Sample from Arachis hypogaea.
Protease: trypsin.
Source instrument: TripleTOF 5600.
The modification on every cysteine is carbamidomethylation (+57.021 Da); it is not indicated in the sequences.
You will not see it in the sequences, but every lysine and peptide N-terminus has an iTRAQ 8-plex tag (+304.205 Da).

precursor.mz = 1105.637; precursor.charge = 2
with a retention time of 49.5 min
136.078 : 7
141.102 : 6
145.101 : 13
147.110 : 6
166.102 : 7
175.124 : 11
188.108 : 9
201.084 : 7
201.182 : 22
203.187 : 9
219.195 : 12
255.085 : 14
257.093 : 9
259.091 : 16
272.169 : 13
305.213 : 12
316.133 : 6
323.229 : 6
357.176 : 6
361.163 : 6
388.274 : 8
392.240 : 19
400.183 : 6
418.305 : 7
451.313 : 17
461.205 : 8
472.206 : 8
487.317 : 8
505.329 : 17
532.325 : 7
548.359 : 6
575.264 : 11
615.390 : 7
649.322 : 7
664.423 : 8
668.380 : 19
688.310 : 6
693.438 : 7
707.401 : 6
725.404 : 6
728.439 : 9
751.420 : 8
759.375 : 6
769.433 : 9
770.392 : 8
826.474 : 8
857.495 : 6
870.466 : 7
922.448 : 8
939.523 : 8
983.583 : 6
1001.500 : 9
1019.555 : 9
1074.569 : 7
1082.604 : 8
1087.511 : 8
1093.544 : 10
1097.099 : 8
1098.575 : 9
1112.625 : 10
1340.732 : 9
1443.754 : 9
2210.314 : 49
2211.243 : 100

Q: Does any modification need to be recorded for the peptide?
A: Modifications to report: none.

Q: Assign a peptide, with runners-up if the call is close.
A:
1. SIYTTLEQLENYK (99%)

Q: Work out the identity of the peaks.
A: 136.078 immonium Y; 305.213 cleaved tag; 357.176 internal LEN; 392.240 b1; 451.313 y1; 487.317 b2-H2O; 505.329 b2; 668.380 b3; 728.439 y3; 751.420 b4-H2O; 769.433 b4; 983.583 b6; 1097.099 precursor-NH3++; 1112.625 b7; 1340.732 y8

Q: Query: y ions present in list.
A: y1, y3 and y8.

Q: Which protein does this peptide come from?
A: ATP synthase subunit b, chloroplastic (atpF, A0A1C7D296), residues 118 to 130; number of other genes with the same peptide: 1.